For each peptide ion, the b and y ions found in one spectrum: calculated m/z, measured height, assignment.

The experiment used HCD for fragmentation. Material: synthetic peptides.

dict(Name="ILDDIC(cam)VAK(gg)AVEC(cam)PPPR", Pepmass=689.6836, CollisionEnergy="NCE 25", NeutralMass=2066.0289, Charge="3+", Mz=np.array([175.119, 227.175, 233.642, 272.172, 313.658, 342.202, 369.224, 378.179, 427.713, 457.229, 466.277, 570.313, 584.301, 607.316, 619.819, 626.308, 669.353, 730.344, 749.369, 755.350, 801.387, 805.911, 829.412, 854.419, 863.424, 900.450, 920.938, 925.456, 977.480, 1142.587, 1167.594, 1213.625, 1238.631, 1337.699]), RelativeIntensity=np.array([3, 39, 10, 5, 7, 10, 11, 3, 2, 24, 81, 11, 11, 4, 13, 40, 10, 8, 33, 63, 6, 14, 9, 30, 11, 9, 100, 35, 34, 3, 10, 6, 14, 3]), ion=["y1", "b2", "y4^2", "y2", "y5^2", "b3", "y3", "y6^2", "y7^2", "b4", "y4", "b5", "y9^2", "b10^2", "y10^2", "y5", "y11^2", "b6", "y12^2", "y6", "b13^2", "y13^2", "b7", "y7", "y14^2", "b8", "y15^2", "y8", "y16^2", "b9", "y9", "b10", "y10", "y11"])

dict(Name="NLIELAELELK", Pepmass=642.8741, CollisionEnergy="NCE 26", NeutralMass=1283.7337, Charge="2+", Mz=np.array([147.113, 228.134, 260.197, 341.218, 389.239, 470.261, 502.324, 529.311, 583.345, 585.853, 631.366, 654.382, 702.403, 783.425, 815.487, 944.530, 1057.614]), RelativeIntensity=np.array([3, 69, 6, 44, 5, 13, 7, 6, 3, 1, 10, 2, 30, 2, 34, 100, 90]), ion=["y1", "b2", "y2", "b3", "y3", "b4", "y4", "y9^2", "b5", "y10^2", "y5", "b6", "y6", "b7", "y7", "y8", "y9"])

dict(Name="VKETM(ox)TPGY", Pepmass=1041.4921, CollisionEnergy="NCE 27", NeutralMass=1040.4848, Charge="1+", Mz=np.array([336.155, 357.213, 437.203, 458.261, 584.238, 605.296, 685.286, 706.344, 803.397, 814.329, 860.418, 942.424]), RelativeIntensity=np.array([38, 3, 17, 8, 4, 22, 6, 100, 4, 4, 11, 4]), ion=["y3", "b3", "y4", "b4", "y5", "b5", "y6", "b6", "b7", "y7", "b8", "y8"])

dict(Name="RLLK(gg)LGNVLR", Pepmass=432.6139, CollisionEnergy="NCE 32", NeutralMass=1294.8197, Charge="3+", Mz=np.array([175.119, 270.192, 288.203, 313.211, 369.753, 383.277, 387.271, 398.264, 501.314, 558.336, 625.414, 671.420, 738.498, 795.520]), RelativeIntensity=np.array([16, 7, 18, 7, 2, 28, 20, 2, 27, 100, 17, 29, 2, 2]), ion=["y1", "b2", "y2", "b4^2", "b5^2", "b3", "y3", "b6^2", "y4", "y5", "b4", "y6", "b5", "b6"])